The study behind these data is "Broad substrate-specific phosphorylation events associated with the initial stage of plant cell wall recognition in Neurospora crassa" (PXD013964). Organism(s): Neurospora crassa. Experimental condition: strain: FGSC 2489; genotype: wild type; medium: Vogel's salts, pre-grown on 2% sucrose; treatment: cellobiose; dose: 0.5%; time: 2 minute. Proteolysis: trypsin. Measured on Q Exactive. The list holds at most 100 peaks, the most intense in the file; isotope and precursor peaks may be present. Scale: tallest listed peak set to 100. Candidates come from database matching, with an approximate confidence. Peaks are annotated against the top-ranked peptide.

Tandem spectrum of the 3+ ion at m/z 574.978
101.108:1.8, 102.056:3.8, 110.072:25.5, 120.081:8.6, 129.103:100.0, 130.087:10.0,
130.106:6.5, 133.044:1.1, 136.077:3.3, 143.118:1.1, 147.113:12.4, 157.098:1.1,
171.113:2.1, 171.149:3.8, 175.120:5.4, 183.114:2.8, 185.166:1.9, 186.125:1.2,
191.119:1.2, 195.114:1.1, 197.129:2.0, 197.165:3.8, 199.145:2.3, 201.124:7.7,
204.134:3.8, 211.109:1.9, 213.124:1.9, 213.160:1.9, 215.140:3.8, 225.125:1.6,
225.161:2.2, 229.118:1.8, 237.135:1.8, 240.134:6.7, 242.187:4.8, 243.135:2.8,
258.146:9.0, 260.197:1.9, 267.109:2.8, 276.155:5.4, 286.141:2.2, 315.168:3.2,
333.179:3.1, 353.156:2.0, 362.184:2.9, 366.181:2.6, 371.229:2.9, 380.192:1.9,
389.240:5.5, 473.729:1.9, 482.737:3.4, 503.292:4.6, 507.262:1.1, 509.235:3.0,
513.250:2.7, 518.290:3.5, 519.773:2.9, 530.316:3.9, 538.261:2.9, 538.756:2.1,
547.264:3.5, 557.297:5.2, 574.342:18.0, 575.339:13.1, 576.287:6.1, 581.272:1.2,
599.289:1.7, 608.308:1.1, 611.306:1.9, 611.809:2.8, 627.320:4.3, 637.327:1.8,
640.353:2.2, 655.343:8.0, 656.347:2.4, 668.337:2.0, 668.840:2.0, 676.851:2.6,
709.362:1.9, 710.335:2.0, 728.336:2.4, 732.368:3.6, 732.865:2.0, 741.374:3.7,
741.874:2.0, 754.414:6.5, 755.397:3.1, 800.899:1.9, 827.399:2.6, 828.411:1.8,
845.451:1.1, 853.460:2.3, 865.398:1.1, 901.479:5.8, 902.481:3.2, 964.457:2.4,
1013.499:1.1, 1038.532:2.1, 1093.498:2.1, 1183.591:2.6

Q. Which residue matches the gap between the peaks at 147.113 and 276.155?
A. A gap of 129.042 fits glutamate (E), residue mass 129.043.

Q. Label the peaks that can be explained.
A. 147.113 -> y1 +K, 276.155 -> y2 +E, 389.240 -> y3 +L, 655.343 -> y5 +HE, 754.414 -> y6 +V, 901.479 -> y7 +F, 1038.532 -> y8 +H, 519.773 -> y8++, 627.320 -> y10++ +TN, 676.851 -> y11++ +V, 741.374 -> y12++ +E, 242.187 -> b2 +LK, 371.229 -> b3 +E, 129.103 -> y1-H2O, 130.087 -> y1-NH3, 258.146 -> y2-H2O, 637.327 -> y5-H2O, 668.337 -> y11-NH3++, 732.368 -> y12-H2O++, 225.161 -> b2-NH3, 315.168 -> int(VTN), 353.156 -> int(TNH), 362.184 -> int(HEL-H2O), 380.192 -> int(HEL), 509.235 -> int(HELE), 513.250 -> int(FVHE), 101.108 -> imm K, 102.056 -> imm E, 110.072 -> imm H, 120.081 -> imm F, 130.106 -> y1-H2O isotope, 656.347 -> y5 isotope, 668.840 -> y11-NH3++ isotope, 732.865 -> y12-H2O++ isotope, 741.874 -> y12++ isotope, 902.481 -> y7 isotope

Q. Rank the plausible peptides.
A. LKEVTNHFVHELEK
Match confidence: 99%
Alternatives: none

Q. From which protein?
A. Phosphotransferase (emp-1, V5IP98), residues 43 to 56.